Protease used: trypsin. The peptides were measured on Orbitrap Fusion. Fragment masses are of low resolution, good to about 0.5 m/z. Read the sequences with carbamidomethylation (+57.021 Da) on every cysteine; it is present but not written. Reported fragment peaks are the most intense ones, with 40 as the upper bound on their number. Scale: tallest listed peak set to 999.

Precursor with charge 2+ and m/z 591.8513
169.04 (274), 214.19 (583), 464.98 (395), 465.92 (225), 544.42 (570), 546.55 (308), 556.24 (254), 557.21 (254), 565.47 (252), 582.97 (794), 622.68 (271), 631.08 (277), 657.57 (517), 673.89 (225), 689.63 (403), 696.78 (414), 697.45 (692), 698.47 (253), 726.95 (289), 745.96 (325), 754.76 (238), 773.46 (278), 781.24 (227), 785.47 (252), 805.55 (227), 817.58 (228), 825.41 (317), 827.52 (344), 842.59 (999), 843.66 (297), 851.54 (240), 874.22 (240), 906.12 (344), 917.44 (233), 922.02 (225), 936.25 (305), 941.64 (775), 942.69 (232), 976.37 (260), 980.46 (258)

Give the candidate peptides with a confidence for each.
#1 QLVGQIAANLR (confidence 0.99)

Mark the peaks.
a2 (214.19), y5 (544.42), precursor-H2O++ (582.97), y6 (657.57), y7 (785.47), y8 (842.59), y8 isotope (843.66), y9 (941.64), y9 isotope (942.69)

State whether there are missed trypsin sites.
No.

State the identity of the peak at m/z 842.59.
At m/z 842.59 the ion is y8, which denotes the last 8 residues (GQIAANLR), charge 1+.

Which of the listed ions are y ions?
y5, y6, y7, y8 and y9.

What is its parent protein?
Large ribosomal subunit protein uL6 (rplF, P57576), residues 140 to 150.